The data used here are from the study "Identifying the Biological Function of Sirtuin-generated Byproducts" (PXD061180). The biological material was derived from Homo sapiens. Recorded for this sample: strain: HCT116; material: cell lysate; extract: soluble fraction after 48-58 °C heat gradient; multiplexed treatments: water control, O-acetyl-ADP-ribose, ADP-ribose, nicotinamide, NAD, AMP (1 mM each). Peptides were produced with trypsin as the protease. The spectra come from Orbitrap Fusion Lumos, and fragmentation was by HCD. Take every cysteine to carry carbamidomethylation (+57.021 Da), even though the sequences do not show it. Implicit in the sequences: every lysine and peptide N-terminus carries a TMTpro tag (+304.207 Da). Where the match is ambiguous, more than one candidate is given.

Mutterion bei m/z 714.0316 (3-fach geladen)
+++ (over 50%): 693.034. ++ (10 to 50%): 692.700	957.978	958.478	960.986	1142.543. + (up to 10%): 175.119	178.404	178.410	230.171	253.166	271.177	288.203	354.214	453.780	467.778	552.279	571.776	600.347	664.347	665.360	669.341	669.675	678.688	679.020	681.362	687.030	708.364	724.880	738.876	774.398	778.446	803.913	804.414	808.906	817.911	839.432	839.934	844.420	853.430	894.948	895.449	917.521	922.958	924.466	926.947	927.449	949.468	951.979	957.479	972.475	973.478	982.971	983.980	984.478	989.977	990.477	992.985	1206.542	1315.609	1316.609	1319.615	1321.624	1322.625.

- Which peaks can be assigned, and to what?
  y(1) 175.12, y(2) 288.20, y(6) 664.35, y(12) 1206.54, b(2) 552.28, b(3) 665.36, b(4) 778.45, b(5)²⁺ 467.78, b(10)²⁺ 681.36, b(11)²⁺ 738.88, b(12)²⁺ 774.40, b(13)²⁺ 817.91, b(14)²⁺ 853.43, b(15)²⁺ 926.95, y(2)-NH3 271.18, y(6)-CH4SO 600.35, y(12)-CH4SO 1142.54, b(5)-NH3 917.52, b(13)-H2O²⁺ 808.91, b(14)-H2O²⁺ 844.42, parent-CH4SO³⁺ 692.70, parent-NH3³⁺ 708.36, parent-CH4SO³⁺ 13C 693.03, b(15)²⁺ 13C 927.45

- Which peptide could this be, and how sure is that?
  SCILRPGGSEDASAM(ox)LR
Estimated probability: 0.99

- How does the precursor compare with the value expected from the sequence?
  theoretical_mz=714.0318; error=-0.3 ppm.

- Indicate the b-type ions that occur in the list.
  b2, b3, b4, b5, b10, b11, b12, b13, b14 and b15.